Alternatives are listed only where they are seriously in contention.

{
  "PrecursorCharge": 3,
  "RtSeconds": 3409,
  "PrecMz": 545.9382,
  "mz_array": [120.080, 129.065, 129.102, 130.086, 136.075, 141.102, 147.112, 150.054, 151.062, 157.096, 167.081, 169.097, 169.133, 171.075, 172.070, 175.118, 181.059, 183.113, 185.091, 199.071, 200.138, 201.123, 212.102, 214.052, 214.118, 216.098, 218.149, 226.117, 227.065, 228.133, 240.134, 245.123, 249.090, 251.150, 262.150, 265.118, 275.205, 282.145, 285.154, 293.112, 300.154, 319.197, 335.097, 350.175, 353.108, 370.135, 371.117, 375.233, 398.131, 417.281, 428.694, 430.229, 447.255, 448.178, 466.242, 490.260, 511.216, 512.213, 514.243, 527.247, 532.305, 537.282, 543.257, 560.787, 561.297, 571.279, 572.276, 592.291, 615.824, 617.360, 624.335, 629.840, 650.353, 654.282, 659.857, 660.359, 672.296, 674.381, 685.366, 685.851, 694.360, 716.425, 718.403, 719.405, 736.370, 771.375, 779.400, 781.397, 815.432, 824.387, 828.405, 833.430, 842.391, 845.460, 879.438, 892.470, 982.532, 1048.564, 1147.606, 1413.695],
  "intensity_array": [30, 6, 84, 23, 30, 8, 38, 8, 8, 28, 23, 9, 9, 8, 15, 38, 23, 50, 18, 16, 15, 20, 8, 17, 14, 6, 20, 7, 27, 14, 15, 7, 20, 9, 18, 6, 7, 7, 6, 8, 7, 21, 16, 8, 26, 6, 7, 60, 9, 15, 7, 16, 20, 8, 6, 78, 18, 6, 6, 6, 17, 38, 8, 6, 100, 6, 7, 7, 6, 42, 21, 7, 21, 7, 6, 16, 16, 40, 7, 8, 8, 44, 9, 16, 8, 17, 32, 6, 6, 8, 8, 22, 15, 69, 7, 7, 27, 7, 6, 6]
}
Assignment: TM(ox)EYLHEVAVQTAK - 99%
PTMs: oxidation on M2
Calculated monoisotopic mass: 1634.7974 Da
Bonds covered: 10 of 13
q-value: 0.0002
From protein: enoyl-CoA hydratase (MEDL_21747, A0A8S3RDS9)
Observed mass: 1634.793 Da
Stretches of unproven order: T1-M2, Y4-L5, A9-V10
Annotated peaks: 129.102 -> y1-H2O, 130.086 -> y1-NH3, 136.075 -> immonium Y, 147.112 -> y1, 185.091 -> b2-CH4SO, 200.138 -> y2-H2O, 201.123 -> y2-NH3, 218.149 -> y2, 249.090 -> b2, 282.145 -> int(EVA-H2O), 300.154 -> int(EVA), 319.197 -> y3, 430.229 -> y4-NH3, 447.255 -> y4, 543.257 -> int(EYLH), 617.360 -> y6, 629.840 -> y11 2+, 654.282 -> b5, 685.366 -> y12-H2O 2+, 685.851 -> y12-NH3 2+, 694.360 -> y12 2+, 716.425 -> y7, 845.460 -> y8, 982.532 -> y9

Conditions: Sample source (organism): Mytilus edulis. The protein sample was treated with trypsin for digestion. Data acquired on Q Exactive.